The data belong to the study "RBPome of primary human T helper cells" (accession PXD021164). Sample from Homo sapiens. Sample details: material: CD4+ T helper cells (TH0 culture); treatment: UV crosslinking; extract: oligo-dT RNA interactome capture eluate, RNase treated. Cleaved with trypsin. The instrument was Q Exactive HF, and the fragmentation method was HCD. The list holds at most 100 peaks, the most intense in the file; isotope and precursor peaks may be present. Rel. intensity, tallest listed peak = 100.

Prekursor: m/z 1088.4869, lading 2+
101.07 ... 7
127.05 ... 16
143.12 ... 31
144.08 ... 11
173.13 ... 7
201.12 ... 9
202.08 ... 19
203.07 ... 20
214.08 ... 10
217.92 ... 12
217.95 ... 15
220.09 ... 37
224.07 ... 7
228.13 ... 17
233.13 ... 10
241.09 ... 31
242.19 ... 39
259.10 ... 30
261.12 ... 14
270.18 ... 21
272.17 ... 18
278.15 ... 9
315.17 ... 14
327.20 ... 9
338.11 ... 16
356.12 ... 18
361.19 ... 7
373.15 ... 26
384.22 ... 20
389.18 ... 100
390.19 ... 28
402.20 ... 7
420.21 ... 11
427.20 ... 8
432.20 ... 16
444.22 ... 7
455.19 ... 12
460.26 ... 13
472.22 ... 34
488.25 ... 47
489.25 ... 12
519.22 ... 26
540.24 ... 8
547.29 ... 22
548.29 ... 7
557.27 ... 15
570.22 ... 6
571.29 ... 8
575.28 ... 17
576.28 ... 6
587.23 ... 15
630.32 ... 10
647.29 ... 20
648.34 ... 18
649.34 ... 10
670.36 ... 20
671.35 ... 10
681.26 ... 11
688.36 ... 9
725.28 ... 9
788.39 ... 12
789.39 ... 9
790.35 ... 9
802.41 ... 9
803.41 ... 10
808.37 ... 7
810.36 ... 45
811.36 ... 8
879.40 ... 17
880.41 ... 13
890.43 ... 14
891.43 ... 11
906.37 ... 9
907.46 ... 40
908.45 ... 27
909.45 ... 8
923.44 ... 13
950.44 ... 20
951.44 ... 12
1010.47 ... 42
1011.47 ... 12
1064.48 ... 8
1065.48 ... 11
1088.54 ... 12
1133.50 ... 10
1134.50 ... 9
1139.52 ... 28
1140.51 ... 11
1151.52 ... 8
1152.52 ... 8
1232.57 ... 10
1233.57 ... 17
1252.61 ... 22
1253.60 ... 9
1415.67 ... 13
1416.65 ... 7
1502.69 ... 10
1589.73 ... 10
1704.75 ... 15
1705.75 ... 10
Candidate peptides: {"(cam)-NSNVDSSYLESLYQSC(cam)PR": 0.60}
Neutral mass: 2174.959 Da
Assignments: 272.17 is y(2)+; 432.20 is y(3)+; 647.29 is y(5)+; 810.36 is y(6)+; 923.44 is y(7)+; 1010.47 is y(8)+; 1139.52 is y(9)+; 1252.61 is y(10)+; 1415.67 is y(11)+; 1502.69 is y(12)+; 1589.73 is y(13)+; 1704.75 is y(14)+; 259.10 is b(2)+; 373.15 is b(3)+; 472.22 is b(4)+; 241.09 is b(2)-H2O+; 356.12 is b(3)-NH3+; 455.19 is b(4)-NH3+; 570.22 is b(5)-NH3+; 906.37 is b(8)-H2O+; 144.08 is a(1)+; 101.07 is imm Q; 811.36 is y(6)+ isotope; 1011.47 is y(8)+ isotope; 1140.51 is y(9)+ isotope; 1705.75 is y(14)+ isotope